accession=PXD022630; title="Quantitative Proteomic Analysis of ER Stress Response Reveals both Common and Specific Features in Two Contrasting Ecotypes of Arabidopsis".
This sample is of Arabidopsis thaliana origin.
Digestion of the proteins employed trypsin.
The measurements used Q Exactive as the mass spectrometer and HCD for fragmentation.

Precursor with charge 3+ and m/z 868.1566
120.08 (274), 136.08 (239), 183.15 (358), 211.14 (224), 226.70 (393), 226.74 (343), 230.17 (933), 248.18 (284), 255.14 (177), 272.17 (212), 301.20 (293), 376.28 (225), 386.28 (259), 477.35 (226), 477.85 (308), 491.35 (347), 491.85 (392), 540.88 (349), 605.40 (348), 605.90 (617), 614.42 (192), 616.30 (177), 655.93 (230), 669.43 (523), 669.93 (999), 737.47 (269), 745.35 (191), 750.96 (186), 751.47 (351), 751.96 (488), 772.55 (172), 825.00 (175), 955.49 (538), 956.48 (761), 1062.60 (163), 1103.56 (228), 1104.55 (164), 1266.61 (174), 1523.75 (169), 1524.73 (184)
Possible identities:
  (+229.16)-AIK(+229.16)PLVEQYFPIETENPR, very high, 99%
Modifications: a TMT 6/10/11-plex tag on the N-terminus and a TMT 6/10/11-plex tag on K3
Formula: C115[13C]8H194N26[15N]2O33
Calculated monoisotopic mass: 2601.4572 Da
Mass error: -3.6 ppm
Matched intensity: 41%
Backbone bonds with an ion: 11 of 17
Order not fixed by the main ion series: I2-K3, P4-L5, P11-I12, T14-N16, P17-R18
Peak annotations: 120.08: immonium F, 136.08: immonium Y, 230.17: tag ion, 255.14: y2-NH3, 272.17: y2, 301.20: b1, 386.28: b3^2, 491.35: b5^2, 491.85: b5^2 isotope, 540.88: b6^2, 605.40: b7^2, 616.30: y5, 669.43: b8^2, 745.35: y6, 750.96: b9^2, 955.49: y8